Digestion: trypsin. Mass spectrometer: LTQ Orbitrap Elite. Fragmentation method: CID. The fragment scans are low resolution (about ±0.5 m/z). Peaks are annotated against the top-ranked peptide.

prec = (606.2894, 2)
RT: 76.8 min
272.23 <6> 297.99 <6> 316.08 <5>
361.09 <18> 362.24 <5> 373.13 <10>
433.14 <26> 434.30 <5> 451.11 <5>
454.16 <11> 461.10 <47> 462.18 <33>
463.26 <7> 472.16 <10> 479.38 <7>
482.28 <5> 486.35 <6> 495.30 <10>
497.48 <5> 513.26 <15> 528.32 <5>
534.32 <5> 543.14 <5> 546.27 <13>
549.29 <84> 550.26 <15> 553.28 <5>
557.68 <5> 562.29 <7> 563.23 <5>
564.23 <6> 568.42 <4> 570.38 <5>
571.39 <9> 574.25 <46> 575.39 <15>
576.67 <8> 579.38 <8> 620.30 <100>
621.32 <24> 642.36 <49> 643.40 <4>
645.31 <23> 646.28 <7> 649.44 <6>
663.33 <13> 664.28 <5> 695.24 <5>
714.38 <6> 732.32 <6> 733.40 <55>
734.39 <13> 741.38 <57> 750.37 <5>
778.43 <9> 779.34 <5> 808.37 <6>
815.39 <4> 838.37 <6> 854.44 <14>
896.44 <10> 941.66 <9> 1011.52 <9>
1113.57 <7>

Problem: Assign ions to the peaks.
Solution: 361.09 is y_2 +WR, 549.29 is y_4 +ST, 620.30 is y_5 +A, 733.40 is y_6 +L, 896.44 is y_7 +Y, 1011.52 is y_8 +D, 316.08 is b_3 +EAD, 663.33 is b_6 +YLA, 750.37 is b_7 +S, 297.99 is b_3-H2O, 461.10 is b_4-H2O, 574.25 is b_5-H2O, 645.31 is b_6-H2O, 732.32 is b_7-H2O, 451.11 is a_4, 564.23 is a_5, 362.24 is y_2 iso1, 550.26 is y_4 iso1, 575.39 is b_5-H2O iso1, 621.32 is y_5 iso1, 646.28 is b_6-H2O iso1, 664.28 is b_6 iso1, 734.39 is y_6 iso1

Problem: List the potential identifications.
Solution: EADYLASTWR
Confidence: almost certain

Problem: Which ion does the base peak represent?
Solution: Ion y_5 is the peak at m/z 620.30: the last 5 residues (ASTWR), charge 1+.